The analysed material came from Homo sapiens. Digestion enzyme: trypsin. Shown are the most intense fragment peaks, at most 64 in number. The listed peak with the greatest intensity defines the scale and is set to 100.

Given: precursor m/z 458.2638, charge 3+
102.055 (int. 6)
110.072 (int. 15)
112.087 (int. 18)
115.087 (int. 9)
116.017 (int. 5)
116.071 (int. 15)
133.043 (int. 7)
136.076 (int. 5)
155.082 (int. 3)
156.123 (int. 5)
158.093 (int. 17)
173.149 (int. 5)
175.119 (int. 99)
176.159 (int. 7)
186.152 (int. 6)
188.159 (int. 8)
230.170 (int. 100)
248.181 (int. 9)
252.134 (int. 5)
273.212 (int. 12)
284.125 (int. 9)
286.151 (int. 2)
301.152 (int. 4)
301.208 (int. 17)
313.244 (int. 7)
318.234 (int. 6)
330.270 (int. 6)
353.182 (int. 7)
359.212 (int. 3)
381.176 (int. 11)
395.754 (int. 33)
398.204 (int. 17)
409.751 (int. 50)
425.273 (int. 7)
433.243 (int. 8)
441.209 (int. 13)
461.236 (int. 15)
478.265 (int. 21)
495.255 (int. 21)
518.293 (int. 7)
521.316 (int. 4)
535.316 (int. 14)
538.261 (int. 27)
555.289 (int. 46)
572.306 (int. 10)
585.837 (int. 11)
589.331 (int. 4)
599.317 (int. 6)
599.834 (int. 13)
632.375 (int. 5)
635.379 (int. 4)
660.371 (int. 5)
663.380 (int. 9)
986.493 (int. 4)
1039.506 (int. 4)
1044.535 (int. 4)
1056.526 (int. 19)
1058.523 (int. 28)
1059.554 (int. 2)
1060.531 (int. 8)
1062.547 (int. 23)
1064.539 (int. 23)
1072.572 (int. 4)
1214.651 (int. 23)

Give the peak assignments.
175.119 y1
555.289 y5
1072.572 y7
301.208 b1
461.236 b2
409.751 b3++
535.316 b6++
599.834 b7++
158.093 y1-NH3
286.151 y2-H2O
441.209 y4-NH3
538.261 y5-NH3
273.212 a1
433.243 a2
252.134 internal PPG
284.125 internal PGE
381.176 internal PPGE
102.055 imm. E
112.087 imm. R-NH3
133.043 imm. C(cam)
230.170 tag ion

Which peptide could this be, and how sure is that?
[TMT6plex]-AC[Carbamidomethyl]K[TMT6plex]PPGER - 90%

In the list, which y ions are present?
y1, y5 and y7.

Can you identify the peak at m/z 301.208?
Identity of m/z 301.208: b1 - the first residue (A), charge 1+.

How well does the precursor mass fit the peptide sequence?
theoretical_mz=458.2639; error=-0.2 ppm.